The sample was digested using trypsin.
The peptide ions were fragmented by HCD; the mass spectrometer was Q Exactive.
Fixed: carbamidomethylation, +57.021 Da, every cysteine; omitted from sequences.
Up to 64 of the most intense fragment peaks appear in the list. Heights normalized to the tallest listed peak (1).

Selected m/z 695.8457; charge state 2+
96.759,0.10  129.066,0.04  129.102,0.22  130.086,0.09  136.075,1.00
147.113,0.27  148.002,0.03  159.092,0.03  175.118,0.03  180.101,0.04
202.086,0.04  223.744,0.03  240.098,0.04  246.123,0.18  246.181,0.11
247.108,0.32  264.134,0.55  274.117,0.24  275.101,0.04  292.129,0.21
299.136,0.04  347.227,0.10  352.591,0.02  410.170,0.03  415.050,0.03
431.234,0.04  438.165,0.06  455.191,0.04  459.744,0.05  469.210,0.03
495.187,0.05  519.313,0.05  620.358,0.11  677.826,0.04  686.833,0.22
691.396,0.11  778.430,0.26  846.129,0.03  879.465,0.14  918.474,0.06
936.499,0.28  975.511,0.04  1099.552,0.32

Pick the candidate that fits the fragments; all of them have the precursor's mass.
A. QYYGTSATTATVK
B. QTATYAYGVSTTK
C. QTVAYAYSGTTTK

Option A.

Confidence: 99%
Fragment annotation: 129.102 is y1-H2O; 130.086 is y1-NH3; 136.075 is imm Y; 147.113 is y1; 246.181 is y2; 264.134 is a2; 274.117 is b2-H2O; 275.101 is b2-NH3; 292.129 is b2; 347.227 is y3; 431.234 is y9-H2O++; 438.165 is b3-NH3; 455.191 is b3; 459.744 is y10-H2O++; 495.187 is b4-NH3; 519.313 is y5; 620.358 is y6; 686.833 is precursor-H2O++; 691.396 is y7; 778.430 is y8; 936.499 is y10; 1099.552 is y11